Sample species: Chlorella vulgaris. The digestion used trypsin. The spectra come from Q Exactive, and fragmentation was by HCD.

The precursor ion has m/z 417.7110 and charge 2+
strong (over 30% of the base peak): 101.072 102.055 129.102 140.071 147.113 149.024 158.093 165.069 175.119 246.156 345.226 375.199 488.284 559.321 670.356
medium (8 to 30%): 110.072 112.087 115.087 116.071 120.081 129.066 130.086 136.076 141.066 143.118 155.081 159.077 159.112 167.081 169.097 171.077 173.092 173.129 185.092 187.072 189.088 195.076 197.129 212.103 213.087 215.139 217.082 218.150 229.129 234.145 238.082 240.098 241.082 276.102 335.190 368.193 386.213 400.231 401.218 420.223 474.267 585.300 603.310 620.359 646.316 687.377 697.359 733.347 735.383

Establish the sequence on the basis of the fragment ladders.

The precursor's neutral mass is 833.407 Da, given m/z 417.7110 and charge 2+.

With water plus a proton (19.018) as the starting point, the y ladder from the C-terminus reads:
y1 175.119: +156.101 = R
y2 246.156: +71.037 = A
y3 375.199: +129.043 = E
y4 488.284: +113.085 = L/I
y5 559.321: +71.037 = A
y6 687.377: +128.056 = Q
Last y ion to whole peptide (MH+): 147.04 = M(+15.99)

Peptide: M[Oxidation]QALEAR | calculated mass: 833.407 Da. Caveat: nothing in these steps tells L from I.

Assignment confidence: 99%
Matched peaks:
mz,ion
175.119,y1
246.156,y2
559.321,y5
488.284,y4
102.055,Imm-E
101.072,Imm-Q
375.199,y3
158.093,y1-17
670.356,y6-17
276.102,b2
212.103,b2-64
229.129,y2-17
335.190,y6-18^2+
687.377,y6
112.087,Imm-R-17